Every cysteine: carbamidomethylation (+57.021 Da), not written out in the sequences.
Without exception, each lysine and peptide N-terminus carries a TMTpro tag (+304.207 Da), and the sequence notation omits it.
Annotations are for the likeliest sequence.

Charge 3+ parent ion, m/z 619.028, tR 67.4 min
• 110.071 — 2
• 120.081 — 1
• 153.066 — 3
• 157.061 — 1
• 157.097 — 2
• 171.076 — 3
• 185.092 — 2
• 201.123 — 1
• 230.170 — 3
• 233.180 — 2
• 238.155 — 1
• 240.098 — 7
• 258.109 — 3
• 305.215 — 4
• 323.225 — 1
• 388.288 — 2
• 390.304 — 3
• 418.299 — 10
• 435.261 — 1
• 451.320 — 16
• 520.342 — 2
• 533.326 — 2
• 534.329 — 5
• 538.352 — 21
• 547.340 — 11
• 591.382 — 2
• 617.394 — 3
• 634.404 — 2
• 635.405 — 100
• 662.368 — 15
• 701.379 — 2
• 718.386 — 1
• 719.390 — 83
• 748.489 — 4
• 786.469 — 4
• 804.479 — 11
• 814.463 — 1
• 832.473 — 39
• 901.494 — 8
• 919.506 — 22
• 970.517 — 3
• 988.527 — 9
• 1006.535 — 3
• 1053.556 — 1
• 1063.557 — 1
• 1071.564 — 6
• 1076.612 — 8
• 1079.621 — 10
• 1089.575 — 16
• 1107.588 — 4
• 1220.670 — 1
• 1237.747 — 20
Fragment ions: 451.32 is y1 +K | 538.35 is y2 +S | 635.41 is y3 +P | 748.49 is y4 +L | 418.30 is b1 +I | 547.34 is b2 +E | 662.37 is b3 +D | 719.39 is b4 +G | 832.47 is b5 +I | 919.51 is b6 +S | 1006.54 is b7 +S | 1107.59 is b8 +T | 1220.67 is b9 +L | 520.34 is y2-H2O | 617.39 is y3-H2O | 701.38 is b4-H2O | 814.46 is b5-H2O | 901.49 is b6-H2O | 988.53 is b7-H2O | 1089.58 is b8-H2O | 390.30 is a1 | 804.48 is a5 | 157.10 is internal PS-CO | 185.09 is internal PS | 201.12 is internal IS | 305.22 is whole tag
Peptide: IEDGISSTLPSK
Assignment confidence: 0.99
Lower-ranked matches: none
PTMs: only the fixed ones
Theoretical neutral mass: 1854.0595 Da
Share of listed intensity explained: 80%
Cleavages seen: 11 of 11
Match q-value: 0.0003
Taxon: Rattus norvegicus
Residues whose order the peaks leave open: none

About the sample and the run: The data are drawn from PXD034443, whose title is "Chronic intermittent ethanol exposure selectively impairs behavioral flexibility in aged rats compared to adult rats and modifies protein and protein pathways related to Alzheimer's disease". In terms of species, the sample is from Rattus norvegicus. Conditions of this sample: material: hippocampus; time: aged (70 weeks old at start); tmt mix: ethanol gavage and water gavage rats; fraction: 2. Digested with trypsin. Acquisition was done on Q Exactive HF.